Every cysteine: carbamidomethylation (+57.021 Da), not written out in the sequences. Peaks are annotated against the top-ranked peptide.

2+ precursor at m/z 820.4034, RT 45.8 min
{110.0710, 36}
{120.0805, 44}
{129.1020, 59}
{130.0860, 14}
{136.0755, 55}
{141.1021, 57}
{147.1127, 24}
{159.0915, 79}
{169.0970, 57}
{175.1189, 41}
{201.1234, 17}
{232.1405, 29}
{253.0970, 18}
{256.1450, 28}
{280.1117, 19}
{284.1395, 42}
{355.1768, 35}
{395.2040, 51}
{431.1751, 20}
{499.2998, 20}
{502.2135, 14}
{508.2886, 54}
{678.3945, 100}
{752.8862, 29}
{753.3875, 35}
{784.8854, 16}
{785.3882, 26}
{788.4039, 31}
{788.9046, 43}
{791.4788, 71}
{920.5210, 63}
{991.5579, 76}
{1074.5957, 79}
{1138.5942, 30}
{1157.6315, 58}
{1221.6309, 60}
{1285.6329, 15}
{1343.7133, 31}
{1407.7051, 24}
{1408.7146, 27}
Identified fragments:
175.1189 → y1 +R
232.1405 → y2 +G
395.2040 → y3 +Y
508.2886 → y4 +I
678.3945 → y6 +GI
791.4788 → y7 +I
920.5210 → y8 +E
991.5579 → y9 +A
1138.5942 → y10 +M[Oxidation]
1285.6329 → y11 +M[Oxidation]
784.8854 → y13²⁺ +PW
169.0970 → b2 +AP
355.1768 → b3 +W
502.2135 → b4 +M[Oxidation]
1074.5957 → y10-CH4SO
1221.6309 → y11-CH4SO
1407.7051 → y12-CH4SO
752.8862 → y13-CH4SO²⁺
141.1021 → a2
788.4039 → prec-CH4SO²⁺
256.1450 → int. PW-CO
284.1395 → int. PW
431.1751 → int. PWM[Oxidation]
136.0755 → immonium Y
159.0915 → immonium W
753.3875 → y13-CH4SO²⁺ iso1
785.3882 → y13²⁺ iso1
788.9046 → prec-CH4SO²⁺ iso1
1408.7146 → y12-CH4SO iso1
Leading candidate: APWM[Oxidation]M[Oxidation]AEIGIIYGR (almost certain)
Mods: oxidation on M4 and oxidation on M5
Chemical formula: C74H114N18O20S2
Monoisotopic mass: 1638.7898 Da
Precursor error: +1.5 ppm
Cleavages seen: 12 of 13
Residues the ladder does not order: G9-I10

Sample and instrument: The analysed material came from Prevotella intermedia ATCC 25611 = DSM 20706. Experimental condition: strain: ATCC 25611; medium: brain-heart infusion and tryptic soy broth with hemin, vitamin K and cysteine; time: 24 h growth. Proteolysis was carried out with trypsin. Instrument used: Orbitrap Fusion Lumos.